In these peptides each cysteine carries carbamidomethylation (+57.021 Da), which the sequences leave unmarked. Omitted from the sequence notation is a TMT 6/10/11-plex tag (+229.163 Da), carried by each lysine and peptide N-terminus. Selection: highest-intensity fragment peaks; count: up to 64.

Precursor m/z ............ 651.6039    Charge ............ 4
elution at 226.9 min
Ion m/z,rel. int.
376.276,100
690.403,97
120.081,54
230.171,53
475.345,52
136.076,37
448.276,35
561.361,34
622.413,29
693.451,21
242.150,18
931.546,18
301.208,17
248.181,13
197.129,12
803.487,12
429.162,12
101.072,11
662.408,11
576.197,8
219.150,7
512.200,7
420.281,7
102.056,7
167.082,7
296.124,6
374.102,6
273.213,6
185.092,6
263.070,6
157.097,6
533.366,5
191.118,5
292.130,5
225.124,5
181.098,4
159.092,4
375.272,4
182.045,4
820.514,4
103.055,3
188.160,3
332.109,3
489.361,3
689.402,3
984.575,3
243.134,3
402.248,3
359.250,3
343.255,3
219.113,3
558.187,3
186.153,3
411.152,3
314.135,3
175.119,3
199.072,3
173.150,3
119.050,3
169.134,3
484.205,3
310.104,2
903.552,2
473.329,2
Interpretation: AFLELQLPSEDM(+15.99)YQAFVK, probability 0.99
Modifications: oxidation on M12 | Molecular formula: C115[13C]8H189N23[15N]2O34S | Calculated mass: 2602.3759 Da | Precursor mass error: +4.1 ppm | Matched intensity: 86% | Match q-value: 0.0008 | Residues the ladder does not order: L7-M12, Y13-Q14
Matched peaks:
- y1, 376.276
- y2, 475.345
- y3, 622.413
- y4, 693.451
- y6, 984.575
- b1, 301.208
- b2, 448.276
- b3, 561.361
- b4, 690.403
- b5, 803.487
- b6, 931.546
- y1-NH3, 359.250
- a1, 273.213
- a2, 420.281
- a3, 533.366
- a4, 662.408
- a6, 903.552
- int. PS-CO, 157.097
- int. PS-H2O, 167.082
- int. PS, 185.092
- int. AF-CO, 191.118
- int. AF, 219.113
- int. LE-H2O, 225.124
- int. LQ, 242.150
- int. LE, 243.134
- int. DM(+15.99), 263.070
- int. YQ, 292.130
- int. PSE-H2O, 296.124
- int. PSE, 314.135
- int. SED, 332.109
- int. PSED, 429.162
- int. PSEDM(+15.99), 576.197
- Imm-Q, 101.072
- Imm-E, 102.056
- Imm-F, 120.081
- Imm-Y, 136.076
- cleaved tag, 230.171

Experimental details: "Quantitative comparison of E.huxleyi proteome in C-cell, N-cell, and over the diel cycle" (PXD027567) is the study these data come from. The sample derives from Emiliania huxleyi. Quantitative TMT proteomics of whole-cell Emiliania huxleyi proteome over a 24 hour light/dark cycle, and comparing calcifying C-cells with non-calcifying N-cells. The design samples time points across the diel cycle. Digestion: trypsin. Setup: Q Exactive HF, HCD.